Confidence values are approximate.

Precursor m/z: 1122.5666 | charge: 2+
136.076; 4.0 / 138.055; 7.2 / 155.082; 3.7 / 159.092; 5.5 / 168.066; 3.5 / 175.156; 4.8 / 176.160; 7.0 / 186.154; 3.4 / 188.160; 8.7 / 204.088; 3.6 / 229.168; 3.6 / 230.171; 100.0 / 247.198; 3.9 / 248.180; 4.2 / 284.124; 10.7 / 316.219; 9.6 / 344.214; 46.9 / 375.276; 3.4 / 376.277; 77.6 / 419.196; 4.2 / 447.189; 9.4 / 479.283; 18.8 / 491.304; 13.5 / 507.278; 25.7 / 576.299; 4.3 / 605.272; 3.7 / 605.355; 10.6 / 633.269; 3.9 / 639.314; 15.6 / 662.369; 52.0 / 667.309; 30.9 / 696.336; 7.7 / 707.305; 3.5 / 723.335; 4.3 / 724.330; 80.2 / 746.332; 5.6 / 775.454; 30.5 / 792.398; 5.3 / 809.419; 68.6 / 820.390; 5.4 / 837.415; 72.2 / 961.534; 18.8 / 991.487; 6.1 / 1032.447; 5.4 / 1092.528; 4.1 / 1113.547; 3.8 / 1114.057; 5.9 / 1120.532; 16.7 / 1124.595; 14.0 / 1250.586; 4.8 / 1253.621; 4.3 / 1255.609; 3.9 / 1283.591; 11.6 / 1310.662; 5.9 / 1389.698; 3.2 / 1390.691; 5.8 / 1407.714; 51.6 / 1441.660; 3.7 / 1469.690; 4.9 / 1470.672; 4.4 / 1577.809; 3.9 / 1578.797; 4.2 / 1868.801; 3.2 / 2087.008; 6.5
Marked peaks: 136.076 Y immonium | 155.082 PG internal | 159.092 W immonium | 230.171 whole tag | 284.124 PGE internal | 316.219 a1 | 344.214 b1 | 376.277 y1 | 447.189 PGEY internal | 479.283 a2 | 491.304 y2 | 507.278 b2 | 633.269 PGEYW internal | 639.314 a3 | 662.369 y4 | 667.309 b3 | 696.336 a4 | 707.305 b4-NH3 | 724.330 b4 | 775.454 y5 | 809.419 a5 | 820.390 b5-NH3 | 837.415 b5 | 961.534 y6 | 991.487 b7 | 1114.057 p-NH3 2+ | 1120.532 b8 | 1124.595 y7 | 1255.609 a9 | 1283.591 b9 | 1310.662 y9 | 1389.698 y10-H2O | 1390.691 y10-NH3 | 1407.714 y10 | 1577.809 y12
First choice: [TMT6plex]-NYC[Carbamidomethyl]GLPGEYWLGNDK[TMT6plex]
Assignment confidence: very high, 99%
Chemical formula: C96[13C]8H152N22[15N]2O29S
Precursor mass error: +4.4 ppm
Share of listed intensity explained: 86%
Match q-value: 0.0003
Observed mass: 2243.119 Da
Order taken from the database: G12-N13

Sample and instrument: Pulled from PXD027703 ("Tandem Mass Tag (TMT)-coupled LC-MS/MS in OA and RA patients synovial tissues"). The sample was taken from Homo sapiens. The sample: run type: fraction series; material: synovial tissue; mixed groups: rheumatoid arthritis pools and osteoarthritis pools; extract: high pH reversed-phase peptide fraction. Protein digestion was performed with trypsin. Tandem mass spectra were obtained on Q Exactive by means of HCD fragmentation.